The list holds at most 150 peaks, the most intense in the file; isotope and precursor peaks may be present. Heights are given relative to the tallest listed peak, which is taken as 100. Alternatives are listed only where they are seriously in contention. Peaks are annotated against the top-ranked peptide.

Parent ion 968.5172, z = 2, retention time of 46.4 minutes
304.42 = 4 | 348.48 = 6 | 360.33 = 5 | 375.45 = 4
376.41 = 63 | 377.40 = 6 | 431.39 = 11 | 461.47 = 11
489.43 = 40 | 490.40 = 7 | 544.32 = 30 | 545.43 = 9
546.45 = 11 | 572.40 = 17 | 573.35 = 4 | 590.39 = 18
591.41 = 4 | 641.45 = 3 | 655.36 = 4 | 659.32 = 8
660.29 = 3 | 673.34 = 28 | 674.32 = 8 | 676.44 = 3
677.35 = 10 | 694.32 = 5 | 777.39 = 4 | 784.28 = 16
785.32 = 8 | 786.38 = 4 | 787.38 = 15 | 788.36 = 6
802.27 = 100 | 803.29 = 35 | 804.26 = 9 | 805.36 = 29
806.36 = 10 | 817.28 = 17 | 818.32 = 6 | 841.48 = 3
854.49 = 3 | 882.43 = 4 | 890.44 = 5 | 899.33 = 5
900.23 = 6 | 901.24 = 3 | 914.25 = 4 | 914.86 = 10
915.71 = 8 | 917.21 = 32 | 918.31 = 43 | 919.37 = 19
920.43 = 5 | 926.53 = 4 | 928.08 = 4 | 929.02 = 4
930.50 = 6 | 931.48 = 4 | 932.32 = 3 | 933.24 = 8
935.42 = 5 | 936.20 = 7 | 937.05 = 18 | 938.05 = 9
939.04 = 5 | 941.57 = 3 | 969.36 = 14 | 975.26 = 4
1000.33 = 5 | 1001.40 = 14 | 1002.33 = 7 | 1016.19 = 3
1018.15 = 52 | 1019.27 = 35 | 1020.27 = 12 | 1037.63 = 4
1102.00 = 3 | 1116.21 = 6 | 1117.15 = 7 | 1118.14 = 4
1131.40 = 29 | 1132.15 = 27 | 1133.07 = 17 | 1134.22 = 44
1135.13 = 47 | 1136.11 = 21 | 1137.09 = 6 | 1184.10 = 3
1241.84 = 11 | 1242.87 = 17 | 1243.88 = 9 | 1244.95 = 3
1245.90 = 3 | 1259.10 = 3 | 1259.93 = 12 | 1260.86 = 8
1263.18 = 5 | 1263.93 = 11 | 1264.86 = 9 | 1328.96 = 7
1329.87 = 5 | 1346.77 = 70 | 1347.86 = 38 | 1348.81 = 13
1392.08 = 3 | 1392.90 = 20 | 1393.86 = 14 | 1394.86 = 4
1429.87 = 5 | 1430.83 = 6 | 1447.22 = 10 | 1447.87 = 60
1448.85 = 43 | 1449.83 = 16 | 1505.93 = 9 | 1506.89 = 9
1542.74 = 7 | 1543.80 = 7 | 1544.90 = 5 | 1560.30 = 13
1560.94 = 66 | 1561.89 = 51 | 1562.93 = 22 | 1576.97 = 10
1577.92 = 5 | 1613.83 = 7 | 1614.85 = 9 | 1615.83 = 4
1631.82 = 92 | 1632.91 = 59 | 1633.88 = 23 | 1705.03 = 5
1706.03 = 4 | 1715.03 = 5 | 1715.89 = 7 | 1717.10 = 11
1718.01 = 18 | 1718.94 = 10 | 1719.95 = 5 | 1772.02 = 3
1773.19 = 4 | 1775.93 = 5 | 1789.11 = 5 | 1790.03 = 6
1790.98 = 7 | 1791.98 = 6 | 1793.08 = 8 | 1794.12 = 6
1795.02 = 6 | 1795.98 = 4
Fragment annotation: y5 (544.32), y6 +E (673.34), y7 +E (802.27), y8 +D (917.21), y9 +T (1018.15), y10 +L (1131.40), y12 +SQ (1346.77), y13 +T (1447.87), y14 +L (1560.94), b1 +[iTRAQ8plex]-A (376.41), b2 +L (489.43), b3 +T (590.39), b4 +S (677.35), b5 +Q (805.36), b6 +L (918.31), b11 (1505.93), b12 +A (1576.97), y7-H2O (784.28), y8-H2O (899.33), y9-H2O (1000.33), y14-H2O (1542.74), b3-H2O (572.40), b4-H2O (659.32), b5-H2O (787.38), a5 (777.39), a6 (890.44), b7-H2O or y9-NH3 (1001.40), b1+i (377.40), b2+i (490.40), y5+i (545.43), b3-H2O+i (573.35), b3+i (591.41), b4-H2O+i (660.29), y6+i (674.32), y7-H2O+i (785.32), y7+i (803.29), b5+i (806.36), b6+i (919.37), y9+i (1019.27), y12+i (1347.86), y13+i (1448.85), b11+i (1506.89), y14+i (1561.89), b12+i (1577.92)
Suggested sequence: [iTRAQ8plex]-ALTSQLTDEELAQGR
Confidence: firm
Competing matches: nothing close
Mods: an iTRAQ 8-plex tag on the N-terminus | Monoisotopic mass: 1935.0216 Da | Error: -0.9 ppm | Intensity explained: 51% | Backbone bonds with an ion: 12 of 14

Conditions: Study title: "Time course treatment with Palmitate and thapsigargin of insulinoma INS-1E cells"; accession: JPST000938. The sample was prepared from Rattus rattus. Protease: trypsin. The mass spectrometer used was LTQ Orbitrap Velos, with CID as the fragmentation method. Fragment tolerance: 0.5 m/z.